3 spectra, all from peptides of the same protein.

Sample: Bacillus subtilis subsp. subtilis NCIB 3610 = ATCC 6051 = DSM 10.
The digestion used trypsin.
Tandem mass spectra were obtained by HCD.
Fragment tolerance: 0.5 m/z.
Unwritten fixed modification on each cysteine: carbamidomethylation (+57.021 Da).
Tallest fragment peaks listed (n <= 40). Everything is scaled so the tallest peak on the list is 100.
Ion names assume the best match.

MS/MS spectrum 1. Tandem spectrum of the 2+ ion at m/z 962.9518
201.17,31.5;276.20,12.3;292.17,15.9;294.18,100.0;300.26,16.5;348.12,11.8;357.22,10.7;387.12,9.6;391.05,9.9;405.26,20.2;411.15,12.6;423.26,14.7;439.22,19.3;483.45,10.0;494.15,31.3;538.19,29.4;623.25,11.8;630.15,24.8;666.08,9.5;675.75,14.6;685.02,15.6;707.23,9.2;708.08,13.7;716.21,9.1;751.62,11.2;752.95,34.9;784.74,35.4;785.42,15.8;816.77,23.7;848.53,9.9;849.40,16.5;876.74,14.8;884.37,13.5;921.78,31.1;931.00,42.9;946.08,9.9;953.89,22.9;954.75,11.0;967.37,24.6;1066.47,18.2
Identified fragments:
294.18 → y2
784.74 → y13++
201.17 → a2
494.15 → y4
953.89 → precursor-H2O++
405.26 → y3-H2O
423.26 → y3
884.37 → y7
276.20 → y2-H2O
623.25 → y5
357.22 → b3
Candidates, best first:
#1 EVKPGHFVM(ox)CTEAEFK	99%

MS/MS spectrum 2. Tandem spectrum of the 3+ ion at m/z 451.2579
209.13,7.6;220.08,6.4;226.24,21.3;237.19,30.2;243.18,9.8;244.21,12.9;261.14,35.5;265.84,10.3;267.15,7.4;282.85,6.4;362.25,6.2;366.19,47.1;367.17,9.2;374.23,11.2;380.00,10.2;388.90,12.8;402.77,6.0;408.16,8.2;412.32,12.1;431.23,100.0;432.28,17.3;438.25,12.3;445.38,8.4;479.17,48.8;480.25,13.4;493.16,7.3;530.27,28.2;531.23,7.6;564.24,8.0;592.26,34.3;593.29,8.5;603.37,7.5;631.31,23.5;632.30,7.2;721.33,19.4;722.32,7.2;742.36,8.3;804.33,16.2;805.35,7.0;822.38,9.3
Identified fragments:
431.23 → y4
479.17 → b4
366.19 → b3
261.14 → y2
592.26 → b5
237.19 → b2
530.27 → y5
631.31 → y6
721.33 → b6
432.28 → y4 M+1
804.33 → b7-H2O
480.25 → b4 M+1
374.23 → y3
265.84 → y5++
243.18 → y2-H2O
822.38 → b7
367.17 → b3 M+1
593.29 → b5 M+1
445.38 → precursor-H2O+++
742.36 → y7-H2O
209.13 → a2
531.23 → y5 M+1
603.37 → b11++
722.32 → b6 M+1
632.30 → y6 M+1
805.35 → b7-H2O M+1
220.08 → b2-NH3
402.77 → b7-H2O++
Candidates, best first:
#1 VHELLETVGLNK	99%

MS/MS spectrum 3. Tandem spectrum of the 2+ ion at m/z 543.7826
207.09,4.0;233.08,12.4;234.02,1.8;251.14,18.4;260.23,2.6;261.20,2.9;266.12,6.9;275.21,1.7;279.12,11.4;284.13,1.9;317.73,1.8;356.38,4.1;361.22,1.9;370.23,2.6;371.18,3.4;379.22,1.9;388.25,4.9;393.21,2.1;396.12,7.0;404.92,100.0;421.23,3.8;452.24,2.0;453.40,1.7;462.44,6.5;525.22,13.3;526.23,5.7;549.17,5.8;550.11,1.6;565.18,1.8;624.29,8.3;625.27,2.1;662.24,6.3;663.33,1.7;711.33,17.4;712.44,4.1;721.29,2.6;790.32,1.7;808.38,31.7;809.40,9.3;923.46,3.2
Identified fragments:
404.92 → y7++
808.38 → y7
251.14 → a2
711.33 → y6
525.22 → y4
279.12 → b2
809.40 → y7 M+1
624.29 → y5
526.23 → y4 M+1
388.25 → y3
356.38 → y6++
712.44 → y6 M+1
371.18 → y3-NH3
370.23 → y3-H2O
260.23 → y2
625.27 → y5 M+1
Candidates, best first:
#1 YDPSVHQLK	99%

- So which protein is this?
  Oligopeptide transport ATP-binding protein OppF (oppF, P24137).

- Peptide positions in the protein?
  VHELLETVGLNK (130-141), YDPSVHQLK (270-278), EVKPGHFVMCTEAEFK (287-302).

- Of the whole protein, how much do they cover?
  Together they cover 37 out of 305 residues (12%).